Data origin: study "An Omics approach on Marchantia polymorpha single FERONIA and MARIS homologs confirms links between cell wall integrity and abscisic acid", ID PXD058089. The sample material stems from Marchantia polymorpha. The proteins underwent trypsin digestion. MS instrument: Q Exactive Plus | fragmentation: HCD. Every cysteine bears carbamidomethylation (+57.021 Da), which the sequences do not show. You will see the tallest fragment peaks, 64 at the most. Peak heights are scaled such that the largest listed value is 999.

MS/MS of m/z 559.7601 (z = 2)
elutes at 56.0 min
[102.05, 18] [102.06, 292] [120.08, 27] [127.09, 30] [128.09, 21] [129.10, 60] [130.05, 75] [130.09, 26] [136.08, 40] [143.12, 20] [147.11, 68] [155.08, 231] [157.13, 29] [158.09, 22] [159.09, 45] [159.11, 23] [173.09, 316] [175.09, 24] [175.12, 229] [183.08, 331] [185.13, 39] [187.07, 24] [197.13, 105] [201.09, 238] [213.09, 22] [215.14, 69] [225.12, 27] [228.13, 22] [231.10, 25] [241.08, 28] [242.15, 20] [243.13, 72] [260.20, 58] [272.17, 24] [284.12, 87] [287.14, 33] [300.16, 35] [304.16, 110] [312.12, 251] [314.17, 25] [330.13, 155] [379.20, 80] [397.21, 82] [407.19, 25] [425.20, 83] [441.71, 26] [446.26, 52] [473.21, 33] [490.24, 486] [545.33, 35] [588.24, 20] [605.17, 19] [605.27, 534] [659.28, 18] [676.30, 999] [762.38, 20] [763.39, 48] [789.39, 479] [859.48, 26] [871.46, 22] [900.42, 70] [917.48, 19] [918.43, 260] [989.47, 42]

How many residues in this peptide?
9 amino acid residues.

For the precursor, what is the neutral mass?
Mass (neutral) 1117.506 Da, computed as (m/z − 1.00728) × 2.

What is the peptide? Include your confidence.
EAELADWER
Confidence: high, 99%
Other possibilities: none

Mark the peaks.
175.12  y1
304.16  y2
490.24  y3
605.27  y4
676.30  y5
789.39  y6
918.43  y7
989.47  y8
201.09  b2
330.13  b3
158.09  y1-NH3
287.14  y2-NH3
473.21  y3-NH3
588.24  y4-NH3
659.28  y5-NH3
900.42  y7-H2O
183.08  b2-H2O
312.12  b3-H2O
425.20  b4-H2O
102.06  a1
173.09  a2
157.13  internal LA-CO
185.13  internal LA
187.07  internal AD
215.14  internal EL-CO
225.12  internal EL-H2O
243.13  internal EL
300.16  internal LAD
314.17  internal AEL
159.09  imm W

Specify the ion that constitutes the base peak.
m/z 676.30 is identified as y5, representing the last 5 residues (ADWER), charge 1+.

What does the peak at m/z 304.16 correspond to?
The signal at m/z 304.16 corresponds to y2, namely the last 2 residues (ER), charge 1+.

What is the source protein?
Photosynthesis system II assembly factor Ycf48/Hcf136-like domain-containing protein (AXG93_2278s1110, A0A176WI58), residues 112 to 120.